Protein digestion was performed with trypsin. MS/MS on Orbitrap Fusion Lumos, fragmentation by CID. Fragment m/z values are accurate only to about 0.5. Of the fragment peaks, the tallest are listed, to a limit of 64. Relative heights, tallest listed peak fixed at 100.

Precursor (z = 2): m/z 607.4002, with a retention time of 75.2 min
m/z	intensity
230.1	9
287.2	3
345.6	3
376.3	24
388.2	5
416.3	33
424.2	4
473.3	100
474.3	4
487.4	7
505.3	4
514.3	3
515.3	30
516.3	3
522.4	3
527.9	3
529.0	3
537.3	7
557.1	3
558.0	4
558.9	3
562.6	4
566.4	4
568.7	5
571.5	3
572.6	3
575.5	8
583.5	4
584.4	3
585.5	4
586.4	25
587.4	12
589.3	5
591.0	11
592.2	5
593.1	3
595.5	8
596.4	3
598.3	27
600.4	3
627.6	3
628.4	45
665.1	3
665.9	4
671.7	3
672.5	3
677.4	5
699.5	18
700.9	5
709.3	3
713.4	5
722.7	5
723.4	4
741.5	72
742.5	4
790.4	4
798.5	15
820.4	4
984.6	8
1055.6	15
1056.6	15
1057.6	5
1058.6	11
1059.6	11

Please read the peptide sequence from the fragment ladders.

Taking the precursor at m/z 607.4002 with its charge of 2+, we get a neutral mass of 1212.786 Da.

y series from the C-terminal end, starting value H2O + H+ (19.018):
y1 376.3: +357.3 = K(+229.16)
y2 473.3: +97.0 = P
y3 586.4: +113.1 = L/I
y4 699.5: +113.1 = L/I
y5 798.5: +99.0 = V
Last y -> MH+ (whole peptide): 415.3 = tentatively W, or A + D, or E + G, or S + V, after taking off the terminal +229.16, order unknown

The b ions, taken from the N-terminus, build up from a proton (1.007):
b1 287.2: +286.2 = G with the terminal +229.16
b2 416.3: +129.1 = E
b3 515.3: +99.0 = V
b4 628.4: +113.1 = L/I
b5 741.5: +113.1 = L/I
What is left from the last b ion to MH+ less water: 454.3 = tentatively K(+229.16) + P, order unknown

Peptide matched to the spectrum: [TMT6plex]-GEVIIPK[TMT6plex], computed mass 1212.785 Da. The mass differences alone cannot distinguish L from I.

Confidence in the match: 99%
Matched peaks:
b1+ 287.2
y1+ 376.3
a2+ 388.2
b2+ 416.3
y2+ 473.3
y2+ M+1 474.3
a3+ 487.4
b3+ 515.3
b3+ M+1 516.3
y3+ 586.4
y3+ M+1 587.4
parent-H2O++ 598.3
a4+ 600.4
b4+ 628.4
y4+ 699.5
a5+ 713.4
b5-H2O+ 723.4
b5+ 741.5
b5+ M+1 742.5
y5+ 798.5